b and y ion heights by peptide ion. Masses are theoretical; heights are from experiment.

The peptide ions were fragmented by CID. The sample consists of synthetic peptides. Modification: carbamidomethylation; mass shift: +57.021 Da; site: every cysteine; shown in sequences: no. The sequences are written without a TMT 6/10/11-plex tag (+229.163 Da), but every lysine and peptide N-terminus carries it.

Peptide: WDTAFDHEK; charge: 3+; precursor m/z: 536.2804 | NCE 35
```text
[253.163 60] <y(2)²⁺>
[321.692 770] <y(3)²⁺>
[376.276 720] <y(1)>
[379.206 170] <y(4)²⁺>
[416.250 40] <b(1)>
[452.740 180] <y(5)²⁺>
[488.258 60] <y(6)²⁺>
[505.318 1000] <y(2)>
[531.276 350] <b(2)>
[538.782 10] <y(7)²⁺>
[551.761 330] <b(7)²⁺>
[596.296 30] <y(8)²⁺>
[616.283 400] <b(8)²⁺>
[632.324 90] <b(3)>
[642.377 270] <y(3)>
[703.361 350] <b(4)>
[757.404 130] <y(4)>
[850.430 170] <b(5)>
[904.473 20] <y(5)>
[965.457 610] <b(6)>
```

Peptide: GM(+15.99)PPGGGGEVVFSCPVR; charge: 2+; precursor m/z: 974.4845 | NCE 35
```text
[287.192 100] <b(1)>
[371.240 90] <y(3)>
[434.227 320] <b(2)>
[531.271 110] <y(4)>
[546.779 50] <y(9)²⁺>
[618.303 150] <y(5)>
[628.333 50] <b(4)>
[632.311 80] <y(12)²⁺>
[660.822 10] <y(13)²⁺>
[685.354 40] <b(5)>
[709.348 140] <y(14)²⁺>
[742.376 50] <b(6)>
[757.875 1000] <y(15)²⁺>
[765.371 300] <y(6)>
[799.397 90] <b(7)>
[831.392 70] <y(16)²⁺>
[856.418 30] <b(8)>
[864.440 260] <y(7)>
[963.508 150] <y(8)>
[985.461 70] <b(9)>
[1084.529 80] <b(10)>
[1092.551 30] <y(9)>
[1149.572 50] <y(10)>
[1183.598 150] <b(11)>
[1206.594 80] <y(11)>
[1263.615 130] <y(12)>
[1320.636 150] <y(13)>
[1330.666 70] <b(12)>
[1417.689 280] <y(14)>
[1514.742 970] <y(15)>
[1577.729 50] <b(14)>
[1661.777 30] <y(16)>
[1773.850 40] <b(16)>
```

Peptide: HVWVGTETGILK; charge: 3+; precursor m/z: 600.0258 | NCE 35
```text
[326.692 10] <b(3)²⁺>
[376.276 570] <y(1)>
[380.760 20] <y(5)²⁺>
[445.281 10] <y(6)²⁺>
[455.261 20] <b(6)²⁺>
[466.298 20] <b(2)>
[489.360 590] <y(2)>
[519.782 80] <b(7)²⁺>
[524.316 20] <y(8)²⁺>
[570.306 120] <b(8)²⁺>
[573.850 30] <y(9)²⁺>
[652.377 30] <b(3)>
[655.359 1000] <b(10)²⁺>
[659.465 140] <y(4)>
[711.901 820] <b(11)²⁺>
[751.445 40] <b(4)>
[760.513 60] <y(5)>
[808.467 10] <b(5)>
[909.514 10] <b(6)>
[1038.557 10] <b(7)>
```

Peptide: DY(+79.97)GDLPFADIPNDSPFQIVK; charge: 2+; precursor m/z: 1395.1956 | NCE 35
```text
[475.344 50] <y(2)>
[588.428 70] <y(3)>
[645.248 30] <b(3)>
[716.487 40] <y(4)>
[760.275 680] <b(4)>
[863.555 20] <y(5)>
[873.359 360] <b(5)>
[959.020 10] <y(15)²⁺>
[960.608 170] <y(6)>
[970.412 30] <b(6)>
[1015.562 10] <y(16)²⁺>
[1047.640 790] <y(7)>
[1073.075 10] <y(17)²⁺>
[1101.586 40] <y(18)²⁺>
[1117.480 160] <b(7)>
[1162.667 90] <y(8)>
[1188.518 140] <b(8)>
[1276.710 50] <y(9)>
[1303.545 1000] <b(9)>
[1373.763 830] <y(10)>
[1416.629 480] <b(10)>
[1486.847 570] <y(11)>
[1513.681 30] <b(11)>
[1601.874 120] <y(12)>
[1627.724 40] <b(12)>
[1672.911 110] <y(13)>
[1742.751 400] <b(13)>
[1819.979 30] <y(14)>
[1829.783 30] <b(14)>
[1917.032 230] <y(15)>
[1926.836 10] <b(15)>
```

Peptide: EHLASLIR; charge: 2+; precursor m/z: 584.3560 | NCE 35
```text
[175.119 225] <y(1)>
[288.203 56] <y(2)>
[340.700 393] <b(4)²⁺>
[359.213 562] <b(1)>
[384.216 573] <b(5)²⁺>
[401.287 56] <y(3)>
[405.253 124] <y(7)²⁺>
[440.758 135] <b(6)²⁺>
[488.319 180] <y(4)>
[496.272 596] <b(2)>
[497.300 214] <b(7)²⁺>
[559.356 449] <y(5)>
[609.356 315] <b(3)>
[672.440 371] <y(6)>
[680.393 315] <b(4)>
[767.425 259] <b(5)>
[809.499 1000] <y(7)>
[880.509 393] <b(6)>
[993.593 494] <b(7)>
```

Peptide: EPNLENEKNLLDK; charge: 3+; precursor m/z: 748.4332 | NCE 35
```text
[359.213 280] <b(1)>
[376.276 400] <y(1)>
[491.303 80] <y(2)>
[570.308 20] <b(3)>
[594.889 150] <y(6)²⁺>
[604.387 110] <y(3)>
[659.411 30] <y(7)²⁺>
[683.393 30] <b(4)>
[706.893 120] <b(8)²⁺>
[716.432 180] <y(8)²⁺>
[717.471 70] <y(4)>
[763.914 110] <b(9)²⁺>
[780.953 40] <y(9)²⁺>
[812.435 70] <b(5)>
[820.456 130] <b(10)²⁺>
[831.514 70] <y(5)>
[837.496 30] <y(10)²⁺>
[876.998 110] <b(11)²⁺>
[926.478 90] <b(6)>
[934.512 950] <b(12)²⁺>
[943.043 1000] <y(12)²⁺>
[1055.521 70] <b(7)>
[1188.772 10] <y(6)>
```

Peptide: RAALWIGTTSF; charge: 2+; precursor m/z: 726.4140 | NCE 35
```text
[253.118 60] <y(2)>
[354.166 20] <y(3)>
[386.271 70] <b(1)>
[414.258 150] <b(5)²⁺>
[455.214 20] <y(4)>
[457.308 130] <b(2)>
[470.800 210] <b(6)²⁺>
[499.311 320] <b(7)²⁺>
[512.235 40] <y(5)>
[528.346 150] <b(3)>
[549.835 280] <b(8)²⁺>
[600.359 340] <b(9)²⁺>
[625.319 180] <y(6)>
[641.430 220] <b(4)>
[643.875 1000] <b(10)²⁺>
[811.398 90] <y(7)>
[827.509 300] <b(5)>
[924.483 40] <y(8)>
[940.593 380] <b(6)>
[997.614 140] <b(7)>
[1098.662 110] <b(8)>
[1199.710 60] <b(9)>
[1286.742 20] <b(10)>
```